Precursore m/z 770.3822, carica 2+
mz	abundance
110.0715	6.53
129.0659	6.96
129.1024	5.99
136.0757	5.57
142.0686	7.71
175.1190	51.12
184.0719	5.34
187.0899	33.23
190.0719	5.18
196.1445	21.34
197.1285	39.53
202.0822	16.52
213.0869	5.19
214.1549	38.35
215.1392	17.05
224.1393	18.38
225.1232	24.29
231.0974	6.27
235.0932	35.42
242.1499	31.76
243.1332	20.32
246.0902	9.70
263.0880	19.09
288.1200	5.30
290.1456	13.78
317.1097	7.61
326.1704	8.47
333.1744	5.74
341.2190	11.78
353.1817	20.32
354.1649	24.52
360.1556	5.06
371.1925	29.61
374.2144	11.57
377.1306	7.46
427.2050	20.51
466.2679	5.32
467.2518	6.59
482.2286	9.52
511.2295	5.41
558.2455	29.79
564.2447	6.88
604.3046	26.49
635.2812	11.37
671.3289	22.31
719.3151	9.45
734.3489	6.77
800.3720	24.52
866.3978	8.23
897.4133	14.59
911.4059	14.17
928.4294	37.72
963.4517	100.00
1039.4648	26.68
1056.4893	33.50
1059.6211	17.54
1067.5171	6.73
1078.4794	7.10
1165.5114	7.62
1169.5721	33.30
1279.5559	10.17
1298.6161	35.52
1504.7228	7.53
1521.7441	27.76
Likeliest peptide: QLEIQQEIMHDR
Chance of being right: 50%
Not ruled out: QLELQQEIMHDR (prob. 50%)
Precursor neutral mass: 1538.750 Da
Ion assignments (best match): 110.0715 imm H | 175.1190 y1 | 214.1549 a2 | 215.1392 int. LE-CO | 224.1393 b2-H2O | 225.1232 b2-NH3 | 242.1499 b2 | 243.1332 int. LE | 290.1456 y2 | 353.1817 b3-H2O | 354.1649 b3-NH3 | 371.1925 b3 | 427.2050 y3 | 466.2679 b4-H2O | 467.2518 b4-NH3 | 511.2295 int. EIMH | 558.2455 y4 | 671.3289 y5 | 800.3720 y6 | 911.4059 y7-NH3 | 928.4294 y7 | 1039.4648 y8-NH3 | 1056.4893 y8 | 1169.5721 y9 | 1298.6161 y10

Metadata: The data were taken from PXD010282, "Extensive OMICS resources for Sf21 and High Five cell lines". The study covers Spodoptera frugiperda and Trichoplusia ni. Sample conditions: strain: Sf21; material: cells; extract: tryptic peptides, high pH reversed-phase prefractionated; method: MaxQuant Andromeda peak list, HCD FTMS. The proteins were cleaved with trypsin. These are deconvoluted peaks, so an ion of higher charge, the precursor included, can appear at its 1+ m/z.